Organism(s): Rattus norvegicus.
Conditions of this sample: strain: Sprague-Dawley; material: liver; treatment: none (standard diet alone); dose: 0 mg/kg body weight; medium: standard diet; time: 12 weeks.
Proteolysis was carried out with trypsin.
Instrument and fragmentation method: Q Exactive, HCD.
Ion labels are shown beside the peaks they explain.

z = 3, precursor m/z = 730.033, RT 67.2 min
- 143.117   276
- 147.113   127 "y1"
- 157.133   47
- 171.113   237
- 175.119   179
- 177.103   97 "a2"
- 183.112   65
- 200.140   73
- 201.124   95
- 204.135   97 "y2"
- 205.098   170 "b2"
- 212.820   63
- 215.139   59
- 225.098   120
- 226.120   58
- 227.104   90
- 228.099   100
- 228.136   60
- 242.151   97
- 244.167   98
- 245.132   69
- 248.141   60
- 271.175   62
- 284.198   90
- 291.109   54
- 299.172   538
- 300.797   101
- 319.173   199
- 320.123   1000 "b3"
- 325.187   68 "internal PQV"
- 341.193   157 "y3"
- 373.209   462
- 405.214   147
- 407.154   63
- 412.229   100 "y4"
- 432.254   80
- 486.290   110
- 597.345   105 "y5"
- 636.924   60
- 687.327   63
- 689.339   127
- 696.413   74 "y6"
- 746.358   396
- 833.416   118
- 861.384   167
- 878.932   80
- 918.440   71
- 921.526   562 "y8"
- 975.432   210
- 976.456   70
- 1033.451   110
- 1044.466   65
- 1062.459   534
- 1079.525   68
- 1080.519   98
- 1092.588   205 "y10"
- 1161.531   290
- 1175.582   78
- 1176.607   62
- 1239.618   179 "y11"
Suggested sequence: FGDLSSASAIM[Oxidation]GNPQVK[Carbamidomethyl]AHGK
How sure: strong, 90%
Share of listed intensity explained: 31% | Bonds covered: 11 of 20 | Taxon: Rattus norvegicus | Residues the ladder does not order: F1-G2, L4-I10, G12-N13, P14-Q15